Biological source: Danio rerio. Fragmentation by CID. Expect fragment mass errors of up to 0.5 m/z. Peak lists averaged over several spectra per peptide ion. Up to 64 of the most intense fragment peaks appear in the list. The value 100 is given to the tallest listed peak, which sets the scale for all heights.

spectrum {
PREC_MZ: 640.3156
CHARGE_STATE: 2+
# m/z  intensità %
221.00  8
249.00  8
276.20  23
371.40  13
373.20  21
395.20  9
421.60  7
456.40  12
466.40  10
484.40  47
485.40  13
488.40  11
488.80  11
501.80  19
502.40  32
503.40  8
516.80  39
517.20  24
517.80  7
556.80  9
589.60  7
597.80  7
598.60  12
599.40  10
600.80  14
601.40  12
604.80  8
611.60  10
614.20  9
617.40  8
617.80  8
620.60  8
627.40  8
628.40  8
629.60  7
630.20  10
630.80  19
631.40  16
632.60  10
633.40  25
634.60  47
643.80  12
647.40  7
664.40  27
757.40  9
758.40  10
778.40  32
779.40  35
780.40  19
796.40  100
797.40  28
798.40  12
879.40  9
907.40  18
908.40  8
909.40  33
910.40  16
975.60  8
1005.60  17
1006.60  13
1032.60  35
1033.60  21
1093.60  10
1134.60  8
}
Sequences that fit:
#1 GEALIYMEPEK (prob. 99%)
Chemical formula: C57H90N12O19S; Calculated mass: 1278.6166 Da; Intensity explained: 50%; Residues the ladder does not order: G1-E2, A3-L4, E10-K11
Peak identities: 276.20 is y2, 371.40 is b4, 373.20 is y3, 466.40 is b5-18, 484.40 is b5, 485.40 is b5 13C, 502.40 is y4, 503.40 is y4 13C, 631.40 is precursor-18(2+), 633.40 is y5, 647.40 is b6, 778.40 is b7, 779.40 is y6-17, 780.40 is y6-17 13C, 796.40 is y6, 797.40 is y6 13C, 907.40 is b8, 908.40 is b8 13C, 909.40 is y7, 910.40 is y7 13C, 1005.60 is y8-17, 1006.60 is y8-17 13C, 1093.60 is y9